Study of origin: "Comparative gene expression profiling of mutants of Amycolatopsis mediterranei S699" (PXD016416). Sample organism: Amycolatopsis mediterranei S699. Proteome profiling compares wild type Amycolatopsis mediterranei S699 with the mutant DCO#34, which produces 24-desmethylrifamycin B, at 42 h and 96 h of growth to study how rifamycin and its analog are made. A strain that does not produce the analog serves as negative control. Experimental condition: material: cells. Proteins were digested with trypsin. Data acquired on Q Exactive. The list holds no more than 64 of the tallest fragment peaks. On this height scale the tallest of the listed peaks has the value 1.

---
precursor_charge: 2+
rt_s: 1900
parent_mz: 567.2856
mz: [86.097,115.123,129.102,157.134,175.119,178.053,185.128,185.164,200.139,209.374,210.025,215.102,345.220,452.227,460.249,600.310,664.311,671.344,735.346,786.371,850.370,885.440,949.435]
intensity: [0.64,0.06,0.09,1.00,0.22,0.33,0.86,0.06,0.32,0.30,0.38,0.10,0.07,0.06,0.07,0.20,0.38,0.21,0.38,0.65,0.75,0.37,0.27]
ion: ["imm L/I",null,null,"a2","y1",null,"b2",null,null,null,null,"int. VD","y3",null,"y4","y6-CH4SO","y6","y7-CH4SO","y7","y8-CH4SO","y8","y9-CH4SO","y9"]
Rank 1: ALVDAGM[Oxidation]DVAR
Confidence in the match: 0.99
Alternatives: nothing close
Molecular formula: C46H80N14O17S
Bond coverage: 7 of 10
Protein: Pyruvate kinase (RAM_12555, A0A9R0NUS5)
Taxon: Amycolatopsis mediterranei
Stretches of unproven order: A1-L2, G6-M7, V9-A10